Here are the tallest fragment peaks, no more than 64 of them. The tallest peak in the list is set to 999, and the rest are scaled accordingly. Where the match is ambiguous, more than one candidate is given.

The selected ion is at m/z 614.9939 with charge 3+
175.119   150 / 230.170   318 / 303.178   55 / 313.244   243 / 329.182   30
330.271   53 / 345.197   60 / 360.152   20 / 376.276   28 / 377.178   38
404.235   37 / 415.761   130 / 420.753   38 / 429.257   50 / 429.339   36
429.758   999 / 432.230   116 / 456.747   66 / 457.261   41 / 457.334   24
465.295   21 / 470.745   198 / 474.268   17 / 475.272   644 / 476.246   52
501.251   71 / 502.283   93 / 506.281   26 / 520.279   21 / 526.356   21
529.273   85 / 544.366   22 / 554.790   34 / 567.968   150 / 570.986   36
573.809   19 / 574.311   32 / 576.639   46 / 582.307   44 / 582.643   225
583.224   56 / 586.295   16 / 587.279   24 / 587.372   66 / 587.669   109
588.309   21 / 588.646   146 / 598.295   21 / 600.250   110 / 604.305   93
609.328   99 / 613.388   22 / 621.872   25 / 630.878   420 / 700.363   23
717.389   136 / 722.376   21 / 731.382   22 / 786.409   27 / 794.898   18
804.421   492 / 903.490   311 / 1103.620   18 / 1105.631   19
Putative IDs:
1. (+229.16)-DSC(+47.98)K(+229.16)VSIQVSDR 0.90
Precursor error: +2.2 ppm | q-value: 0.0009 | From protein: Titin (Ttn, A2ASS6) | Location: 8555-8566 | Neutral mass: 1841.960 Da
Peaks accounted for:
175.119   150 (y(1)) / 230.170   318 (cleaved tag) / 303.178   55 (?) / 313.244   243 (?) / 329.182   30 (internal SIQ)
330.271   53 (?) / 345.197   60 (b(1)) / 360.152   20 (y(3)-NH3) / 376.276   28 (?) / 377.178   38 (y(3))
404.235   37 (a(2)) / 415.761   130 (?) / 420.753   38 (?) / 429.257   50 (?) / 429.339   36 (?)
429.758   999 (?) / 432.230   116 (b(2)) / 456.747   66 (?) / 457.261   41 (?) / 457.334   24 (?)
465.295   21 (?) / 470.745   198 (b(4)++) / 474.268   17 (?) / 475.272   644 (?) / 476.246   52 (y(4))
501.251   71 (?) / 502.283   93 (?) / 506.281   26 (?) / 520.279   21 (b(5)++) / 526.356   21 (internal K(+229.16)VS-H2O)
529.273   85 (?) / 544.366   22 (internal K(+229.16)VS) / 554.790   34 (b(6)-H2O++) / 567.968   150 (?) / 570.986   36 (?)
573.809   19 (?) / 574.311   32 (?) / 576.639   46 (?) / 582.307   44 (?) / 582.643   225 (?)
583.224   56 (b(3)) / 586.295   16 (y(5)-H2O) / 587.279   24 (y(5)-NH3) / 587.372   66 (?) / 587.669   109 (?)
588.309   21 (?) / 588.646   146 (?) / 598.295   21 (?) / 600.250   110 (?) / 604.305   93 (y(5))
609.328   99 (?) / 613.388   22 (?) / 621.872   25 (y(9)-H2O++) / 630.878   420 (y(9)++) / 700.363   23 (y(6)-NH3)
717.389   136 (y(6)) / 722.376   21 (?) / 731.382   22 (?) / 786.409   27 (y(7)-H2O) / 794.898   18 (?)
804.421   492 (y(7)) / 903.490   311 (y(8)) / 1103.620   18 (?) / 1105.631   19 (?)

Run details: The sample material stems from Mus musculus. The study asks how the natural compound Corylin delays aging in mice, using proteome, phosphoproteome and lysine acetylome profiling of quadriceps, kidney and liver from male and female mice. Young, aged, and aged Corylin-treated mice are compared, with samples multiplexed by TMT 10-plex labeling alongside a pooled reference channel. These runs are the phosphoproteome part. Sample details: strain: C57BL/6J; material: quadriceps muscle; extract: TiO2 phosphopeptide enrichment (acetyl-lysine flow-through); sex: male; mixed groups: young, aged, aged + Corylin, pooled reference. Proteolysis was carried out with trypsin. Tandem mass spectra were obtained on Orbitrap Fusion Lumos.